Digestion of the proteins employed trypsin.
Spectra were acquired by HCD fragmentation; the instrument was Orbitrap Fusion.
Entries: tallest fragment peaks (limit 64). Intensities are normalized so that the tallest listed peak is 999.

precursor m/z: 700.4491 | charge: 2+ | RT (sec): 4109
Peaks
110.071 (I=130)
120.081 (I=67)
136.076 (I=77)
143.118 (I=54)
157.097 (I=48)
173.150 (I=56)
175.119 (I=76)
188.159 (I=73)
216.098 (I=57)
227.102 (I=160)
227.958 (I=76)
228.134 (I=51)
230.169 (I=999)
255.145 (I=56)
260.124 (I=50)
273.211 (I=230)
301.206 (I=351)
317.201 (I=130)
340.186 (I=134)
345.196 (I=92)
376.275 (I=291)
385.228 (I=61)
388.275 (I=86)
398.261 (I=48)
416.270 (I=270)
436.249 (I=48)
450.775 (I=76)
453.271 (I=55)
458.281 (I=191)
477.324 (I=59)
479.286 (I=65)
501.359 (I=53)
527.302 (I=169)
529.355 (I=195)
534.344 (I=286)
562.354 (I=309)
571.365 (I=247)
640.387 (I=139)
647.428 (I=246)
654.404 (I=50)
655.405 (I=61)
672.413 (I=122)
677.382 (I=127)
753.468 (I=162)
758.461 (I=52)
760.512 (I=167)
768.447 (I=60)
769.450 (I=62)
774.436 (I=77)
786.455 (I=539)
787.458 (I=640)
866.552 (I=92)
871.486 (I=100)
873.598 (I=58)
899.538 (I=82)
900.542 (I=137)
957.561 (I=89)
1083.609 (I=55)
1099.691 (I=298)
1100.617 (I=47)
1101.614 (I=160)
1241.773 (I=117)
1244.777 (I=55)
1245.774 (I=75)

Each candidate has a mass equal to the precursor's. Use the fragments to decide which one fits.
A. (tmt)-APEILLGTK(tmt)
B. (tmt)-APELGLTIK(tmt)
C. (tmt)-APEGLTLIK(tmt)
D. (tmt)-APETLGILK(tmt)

Best fit: A
Ion types: b and y; matched: 13 for A, 8 for B, 6 for C and 6 for D.

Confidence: 99%
Matched peaks: y1 = 376.275; y2 = 477.324; y3 = 534.344; y4 = 647.428; y5 = 760.512; y6 = 873.598; y8 = 1099.691; b1 = 301.206; b2 = 398.261; b3 = 527.302; b4 = 640.387; b5 = 753.468; b6 = 866.552; a1 = 273.211; int(PEI) = 340.186; int(PEIL) = 453.271; intact tag = 230.169